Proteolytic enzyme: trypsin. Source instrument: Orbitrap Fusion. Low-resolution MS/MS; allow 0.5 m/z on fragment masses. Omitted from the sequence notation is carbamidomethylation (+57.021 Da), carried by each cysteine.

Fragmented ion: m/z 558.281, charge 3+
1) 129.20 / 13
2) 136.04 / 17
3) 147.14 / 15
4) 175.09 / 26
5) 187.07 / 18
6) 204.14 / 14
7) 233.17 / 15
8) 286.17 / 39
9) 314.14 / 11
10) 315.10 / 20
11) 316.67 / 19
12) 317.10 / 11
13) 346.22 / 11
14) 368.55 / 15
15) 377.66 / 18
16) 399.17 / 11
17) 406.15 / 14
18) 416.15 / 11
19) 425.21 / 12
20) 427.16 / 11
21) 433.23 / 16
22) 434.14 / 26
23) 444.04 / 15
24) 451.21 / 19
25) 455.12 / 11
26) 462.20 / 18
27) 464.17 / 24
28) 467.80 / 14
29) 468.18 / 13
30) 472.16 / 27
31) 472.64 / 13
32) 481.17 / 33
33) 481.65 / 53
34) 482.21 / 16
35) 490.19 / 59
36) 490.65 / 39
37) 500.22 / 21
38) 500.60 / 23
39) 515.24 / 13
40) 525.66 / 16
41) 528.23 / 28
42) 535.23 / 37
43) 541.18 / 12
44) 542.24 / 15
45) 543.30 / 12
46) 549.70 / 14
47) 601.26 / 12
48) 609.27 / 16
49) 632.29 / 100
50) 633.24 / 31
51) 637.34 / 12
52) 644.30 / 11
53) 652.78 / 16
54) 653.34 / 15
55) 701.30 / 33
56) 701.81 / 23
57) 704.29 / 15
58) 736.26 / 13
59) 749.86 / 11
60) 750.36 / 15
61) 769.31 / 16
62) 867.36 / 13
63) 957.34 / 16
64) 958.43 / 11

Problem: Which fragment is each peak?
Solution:
| m/z | ion |
|---|---|
| 175.09 | y1 |
| 316.67 | y6++ |
| 464.17 | y4 |
| 535.23 | y5 |
| 609.27 | y11++ |
| 632.29 | y6 |
| 633.24 | y6 isotope |
| 652.78 | y12++ |
| 701.30 | y13++ |
| 749.86 | y14++ or b15++ |
| 769.31 | y7 |
| 957.34 | y9 |
| 958.43 | y9 isotope |

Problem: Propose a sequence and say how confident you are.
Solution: SSPPSFLSTHPATSTR (prob. 99%)

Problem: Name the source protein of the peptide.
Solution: Peptidase M48, Ste24p (Tery_2250, Q112U5), residues 236 to 251.

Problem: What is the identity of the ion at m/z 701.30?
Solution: The signal at m/z 701.30 is annotated y13++: the last 13 residues (PSFLSTHPATSTR), charge 2+.